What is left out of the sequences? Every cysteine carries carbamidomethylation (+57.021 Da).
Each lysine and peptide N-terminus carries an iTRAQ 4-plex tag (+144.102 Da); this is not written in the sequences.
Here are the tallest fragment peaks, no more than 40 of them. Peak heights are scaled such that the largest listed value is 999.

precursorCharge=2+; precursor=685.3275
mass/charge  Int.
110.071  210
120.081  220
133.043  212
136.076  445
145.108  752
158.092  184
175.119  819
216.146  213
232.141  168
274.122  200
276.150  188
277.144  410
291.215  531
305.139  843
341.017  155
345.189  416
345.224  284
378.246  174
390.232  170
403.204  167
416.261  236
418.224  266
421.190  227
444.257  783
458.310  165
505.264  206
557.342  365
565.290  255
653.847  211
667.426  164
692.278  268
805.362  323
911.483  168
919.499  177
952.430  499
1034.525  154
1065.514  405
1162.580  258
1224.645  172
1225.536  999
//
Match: CIFICENNR, high
PTMs: only the fixed ones
Calculated mass: 1368.6400 Da
Error: +0.3 ppm
Backbone bonds with an ion: 6 of 8
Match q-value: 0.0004
From protein: Pyruvate dehydrogenase E1 component subunit alpha, somatic form, mitochondrial (Pdha1, P35486)
Location: 218-226
Protein's organism: Mus musculus
Observed mass: 1368.640 Da
Cleavage: one end was not made by the enzyme
Residues the ladder does not order: C5-E6
Peak labels:
120.081: immonium F
133.043: immonium C(cam)
145.108: cleaved tag
158.092: y1-NH3
175.119: y1
277.144: a1
305.139: b1
390.232: a2
403.204: y3
418.224: b2
421.190: internal-FIC
565.290: b3
692.278: y5
805.362: y6
952.430: y7
1065.514: y8

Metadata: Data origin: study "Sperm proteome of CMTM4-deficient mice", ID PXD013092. Biological source: Mus musculus. Recorded for this sample: material: sperm; itraq mix: Cmtm4 knockout and wild type. Peptides were generated by digestion with trypsin. What were the spectra measured on? Q Exactive.